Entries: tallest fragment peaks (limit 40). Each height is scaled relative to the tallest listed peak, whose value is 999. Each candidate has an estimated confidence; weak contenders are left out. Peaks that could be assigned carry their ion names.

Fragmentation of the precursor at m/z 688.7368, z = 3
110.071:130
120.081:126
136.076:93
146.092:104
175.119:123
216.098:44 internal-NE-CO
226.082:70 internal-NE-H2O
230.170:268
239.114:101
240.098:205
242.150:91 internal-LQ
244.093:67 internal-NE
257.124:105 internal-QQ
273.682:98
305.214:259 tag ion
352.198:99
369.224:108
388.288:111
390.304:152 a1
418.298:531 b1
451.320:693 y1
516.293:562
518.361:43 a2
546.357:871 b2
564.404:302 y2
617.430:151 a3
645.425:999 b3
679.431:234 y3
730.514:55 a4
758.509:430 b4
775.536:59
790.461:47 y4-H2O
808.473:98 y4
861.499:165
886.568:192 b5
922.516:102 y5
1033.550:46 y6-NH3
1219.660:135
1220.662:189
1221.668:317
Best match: [TMTpro]-IQVLQQQNEDLK[TMTpro]
Assignment confidence: 99%
Chemical formula: C78[13C]14H156N20[15N]4O28
Theoretical neutral mass: 2063.1872 Da
Mass error: +0.7 ppm
Share of listed intensity explained: 65%
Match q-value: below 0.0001
From protein: Microtubule-associated tumor suppressor candidate 2 (MTUS2, Q5JR59)
Neutral mass: 2063.189 Da

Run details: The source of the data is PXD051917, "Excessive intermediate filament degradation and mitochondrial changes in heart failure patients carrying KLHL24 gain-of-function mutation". The biological material was derived from Homo sapiens. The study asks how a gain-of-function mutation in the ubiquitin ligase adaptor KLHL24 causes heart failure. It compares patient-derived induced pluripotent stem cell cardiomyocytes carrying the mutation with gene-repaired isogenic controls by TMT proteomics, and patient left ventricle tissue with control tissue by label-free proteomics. The digesting enzyme was trypsin. Instrument = Orbitrap Exploris 480; fragmentation = HCD.